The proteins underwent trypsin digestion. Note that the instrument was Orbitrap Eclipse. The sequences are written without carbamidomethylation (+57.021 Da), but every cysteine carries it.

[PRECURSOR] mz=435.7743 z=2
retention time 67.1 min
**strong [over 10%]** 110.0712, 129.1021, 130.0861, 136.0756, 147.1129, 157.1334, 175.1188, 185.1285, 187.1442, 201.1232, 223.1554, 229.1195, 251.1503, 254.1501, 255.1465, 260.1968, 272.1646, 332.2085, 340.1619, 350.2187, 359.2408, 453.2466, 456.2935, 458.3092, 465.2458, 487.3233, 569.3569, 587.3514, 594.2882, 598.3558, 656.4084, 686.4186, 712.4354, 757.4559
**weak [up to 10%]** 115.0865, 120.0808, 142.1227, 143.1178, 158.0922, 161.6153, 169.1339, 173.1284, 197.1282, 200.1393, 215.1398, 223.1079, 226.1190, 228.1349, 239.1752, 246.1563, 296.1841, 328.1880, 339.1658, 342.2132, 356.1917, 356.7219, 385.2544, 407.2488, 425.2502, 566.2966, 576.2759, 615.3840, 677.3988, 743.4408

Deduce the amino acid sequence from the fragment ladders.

In neutral form, the 2+ precursor at m/z 435.7743 has a mass of 869.534 Da.

In the y series, reading runs from the C-terminus and begins at water plus a proton (19.018):
y1 175.1188: +156.1010 = R
y2 246.1563: +71.0375 = A
y3 359.2408: +113.0845 = L/I
y4 458.3092: +99.0684 = V
y5 587.3514: +129.0422 = E
y6 686.4186: +99.0672 = V
y7 757.4559: +71.0373 = A
From the last y ion up to MH+: 113.09 = L/I

The match is LAVEVLAR (calculated mass 869.533 Da). Note that the steps do not separate L from I.

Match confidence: confident, 99%
Ion assignments: a2 = 157.13 | y1-NH3 = 158.09 | y1 = 175.12 | b2 = 185.13 | int. VE-CO = 201.12 | int. VE = 229.12 | y2 = 246.16 | int. VEV = 328.19 | y3-NH3 = 342.21 | y3 = 359.24 | y4 = 458.31 | y5 = 587.35 | y6 = 686.42 | y7 = 757.46
Apparently also in the isolation window: HLVDEPQNLIK (3+), giving y1 = 147.11 | b2 = 251.15 | y2 = 260.20 | b3 = 350.22 | b4 = 465.25 | y4 = 487.32 | b5 = 594.29 | y5 = 615.38 | y6 = 712.44